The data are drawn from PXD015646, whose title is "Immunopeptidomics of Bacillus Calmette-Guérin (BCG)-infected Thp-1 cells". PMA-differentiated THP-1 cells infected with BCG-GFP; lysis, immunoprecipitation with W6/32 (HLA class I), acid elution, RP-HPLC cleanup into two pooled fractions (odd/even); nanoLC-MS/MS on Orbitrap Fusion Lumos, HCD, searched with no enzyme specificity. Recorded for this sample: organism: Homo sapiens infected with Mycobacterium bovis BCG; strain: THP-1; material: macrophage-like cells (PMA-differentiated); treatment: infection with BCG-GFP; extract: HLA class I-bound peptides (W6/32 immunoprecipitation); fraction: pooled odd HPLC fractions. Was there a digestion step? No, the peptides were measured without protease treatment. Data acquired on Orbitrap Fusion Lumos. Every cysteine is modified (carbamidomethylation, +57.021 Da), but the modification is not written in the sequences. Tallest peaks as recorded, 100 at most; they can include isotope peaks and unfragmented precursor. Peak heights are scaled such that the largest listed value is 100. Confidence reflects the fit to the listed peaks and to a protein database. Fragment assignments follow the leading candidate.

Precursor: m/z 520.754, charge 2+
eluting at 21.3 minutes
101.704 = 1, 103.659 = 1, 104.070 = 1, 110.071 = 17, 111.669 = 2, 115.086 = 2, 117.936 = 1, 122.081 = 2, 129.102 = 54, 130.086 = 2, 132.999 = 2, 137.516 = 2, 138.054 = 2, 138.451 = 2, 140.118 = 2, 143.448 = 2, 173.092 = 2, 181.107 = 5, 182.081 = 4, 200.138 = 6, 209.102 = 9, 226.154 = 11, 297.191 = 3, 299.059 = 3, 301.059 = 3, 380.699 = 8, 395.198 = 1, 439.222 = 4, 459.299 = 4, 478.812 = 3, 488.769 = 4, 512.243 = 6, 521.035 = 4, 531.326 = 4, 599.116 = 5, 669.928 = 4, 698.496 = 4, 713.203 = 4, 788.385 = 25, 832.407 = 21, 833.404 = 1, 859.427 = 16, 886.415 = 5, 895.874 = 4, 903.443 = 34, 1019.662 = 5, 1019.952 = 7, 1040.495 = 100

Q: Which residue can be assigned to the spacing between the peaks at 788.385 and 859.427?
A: Gap 71.042: alanine (A), residue mass 71.037.

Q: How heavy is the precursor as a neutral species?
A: Subtract 1.00728 from the m/z and multiply the result by 2: 1039.493 Da.

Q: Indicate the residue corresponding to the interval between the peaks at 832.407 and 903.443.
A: The observed gap, 71.036, agrees with the residue mass of alanine (A), 71.037.

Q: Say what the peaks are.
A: 182.081 y1, 832.407 y7, 903.443 y8, 209.102 b2, 788.385 b7, 859.427 b8, 886.415 y8-NH3, 181.107 a2, 512.243 parent-NH3++, 1040.495 parent, 110.071 imm(H), 833.404 y7 isotope

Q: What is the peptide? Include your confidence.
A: HANTRAHAY
How sure: almost certain
Close rivals: none found